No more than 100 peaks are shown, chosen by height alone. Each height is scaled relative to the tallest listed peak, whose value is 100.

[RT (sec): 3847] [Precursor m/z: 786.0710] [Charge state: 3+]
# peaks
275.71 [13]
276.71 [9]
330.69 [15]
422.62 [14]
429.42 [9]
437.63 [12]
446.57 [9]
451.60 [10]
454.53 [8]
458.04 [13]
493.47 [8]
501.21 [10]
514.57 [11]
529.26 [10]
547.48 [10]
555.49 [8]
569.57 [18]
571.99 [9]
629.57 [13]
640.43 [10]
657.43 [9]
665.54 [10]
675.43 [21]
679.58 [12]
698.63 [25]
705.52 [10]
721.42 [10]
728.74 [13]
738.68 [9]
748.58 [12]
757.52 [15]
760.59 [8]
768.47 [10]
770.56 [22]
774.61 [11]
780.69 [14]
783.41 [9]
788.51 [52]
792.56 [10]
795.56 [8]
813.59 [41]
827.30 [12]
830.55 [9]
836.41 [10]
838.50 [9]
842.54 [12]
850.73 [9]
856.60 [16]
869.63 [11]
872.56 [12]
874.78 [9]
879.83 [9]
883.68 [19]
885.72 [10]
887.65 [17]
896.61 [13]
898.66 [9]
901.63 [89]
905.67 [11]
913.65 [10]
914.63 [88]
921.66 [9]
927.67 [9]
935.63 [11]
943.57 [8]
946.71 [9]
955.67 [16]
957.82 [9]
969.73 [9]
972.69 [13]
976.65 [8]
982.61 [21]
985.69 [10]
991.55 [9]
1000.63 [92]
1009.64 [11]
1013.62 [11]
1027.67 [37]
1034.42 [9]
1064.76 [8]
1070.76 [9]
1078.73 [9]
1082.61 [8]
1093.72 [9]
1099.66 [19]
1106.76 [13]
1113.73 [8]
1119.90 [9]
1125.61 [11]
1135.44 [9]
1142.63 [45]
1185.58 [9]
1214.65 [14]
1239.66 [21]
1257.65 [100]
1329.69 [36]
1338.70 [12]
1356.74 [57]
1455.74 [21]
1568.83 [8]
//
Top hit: SGGDETKLLVVDDLTDEFFKK - 0.99
Monoisotopic mass: 2355.1846 Da; Precursor error: +2.8 ppm; Bonds covered: 14 of 20; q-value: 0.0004; Protein match: Na(+)/H(+) exchange regulatory cofactor NHE-RF (NHERF1, A0A6J0UPH4); Position in protein: 243-263; Residues whose order the peaks leave open: G3-T6, F18-K21
Fragment assignments:
b9++: 451.60
y7++: 458.04
b10++: 501.21
y8++: 514.57
b6-H2O: 529.26
b6: 547.48
y4: 569.57
y10++: 629.57
b7-H2O: 657.43
b13++: 665.54
b7: 675.43
y5: 698.63
y12++: 728.74
b8-H2O: 770.56
b8: 788.51
y6-H2O: 795.56
y6: 813.59
y7-H2O or y15-H2O++: 896.61
b9: 901.63
y15++: 905.67
y7: 914.63
b10: 1000.63
y8-H2O: 1009.64
y8: 1027.67
b11: 1099.66
y19++: 1106.76
y20++: 1135.44
y9: 1142.63
b12: 1214.65
y10: 1257.65
b13: 1329.69
y11: 1356.74
y12: 1455.74
y13: 1568.83

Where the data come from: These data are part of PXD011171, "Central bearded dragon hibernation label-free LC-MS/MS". The material is from Pogona vitticeps. The study profiles transcriptome and proteome changes across the hibernation season in a reptile, the central bearded dragon. Brain, heart and skeletal muscle were taken from three male animals per time point; proteomics compared late hibernation with 2 months post-arousal using label-free quantification. Proteins were proteolysed with trypsin. The instrument in this experiment was Orbitrap Fusion Lumos. Fragment tolerance: 0.5 m/z.